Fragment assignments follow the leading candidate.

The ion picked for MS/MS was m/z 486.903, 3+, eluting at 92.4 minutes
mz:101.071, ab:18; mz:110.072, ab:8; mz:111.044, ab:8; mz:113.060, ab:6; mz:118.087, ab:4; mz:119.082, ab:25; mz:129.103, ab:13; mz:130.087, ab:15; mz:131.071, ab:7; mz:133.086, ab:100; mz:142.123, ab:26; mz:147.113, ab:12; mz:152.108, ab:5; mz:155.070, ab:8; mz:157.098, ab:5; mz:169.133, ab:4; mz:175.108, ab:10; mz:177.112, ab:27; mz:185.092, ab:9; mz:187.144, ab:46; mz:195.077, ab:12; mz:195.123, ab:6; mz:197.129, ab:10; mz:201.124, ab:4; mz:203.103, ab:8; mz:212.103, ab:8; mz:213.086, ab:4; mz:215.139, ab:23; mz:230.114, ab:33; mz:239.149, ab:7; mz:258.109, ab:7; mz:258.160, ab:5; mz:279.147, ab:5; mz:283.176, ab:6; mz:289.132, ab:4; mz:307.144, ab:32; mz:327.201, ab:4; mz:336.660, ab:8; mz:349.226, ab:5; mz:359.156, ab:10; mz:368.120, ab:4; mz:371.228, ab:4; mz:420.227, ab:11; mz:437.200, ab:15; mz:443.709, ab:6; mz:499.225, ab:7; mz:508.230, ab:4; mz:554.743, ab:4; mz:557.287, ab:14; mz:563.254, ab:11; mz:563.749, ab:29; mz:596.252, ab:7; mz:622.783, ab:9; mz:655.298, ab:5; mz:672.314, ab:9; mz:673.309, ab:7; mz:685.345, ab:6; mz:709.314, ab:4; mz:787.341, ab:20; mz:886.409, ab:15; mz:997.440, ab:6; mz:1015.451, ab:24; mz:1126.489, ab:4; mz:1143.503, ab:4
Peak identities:
y1	147.113
y2	307.144
y3	420.227
y4	557.287
y4 2+	279.147
y5	672.314
y5 2+	336.660
y6	787.341
y7	886.409
y7 2+	443.709
y8	1015.451
y8 2+	508.230
y9	1143.503
y10 2+	622.783
y11 2+	673.309
b2	215.139
y1-H2O	129.103
y1-NH3	130.087
y2-H2O	289.132
y8-H2O	997.440
y8-H2O 2+	499.225
y9-NH3	1126.489
y9-H2O 2+	563.254
y9-NH3 2+	563.749
b2-H2O	197.129
a2	187.144
int(TT-CO)	175.108
int(TT-H2O)	185.092
int(TT)	203.103
int(TQ-H2O)	212.103
int(TQ)	230.114
int(QE)	258.109
int(TQE)	359.156
int(DDH)	368.120
imm. Q	101.071
imm. H	110.072
Possible identities:
- ITTQEVDDHIC(cam)K	very strong
Modified residues: carbamidomethylation on C11
Chemical formula: C60H99N17O23S
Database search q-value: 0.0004
Order not fixed by the main ion series: none

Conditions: The sample was taken from Marchantia polymorpha. Protein cleavage by trypsin. Spectra from Q Exactive, fragmentation method HCD.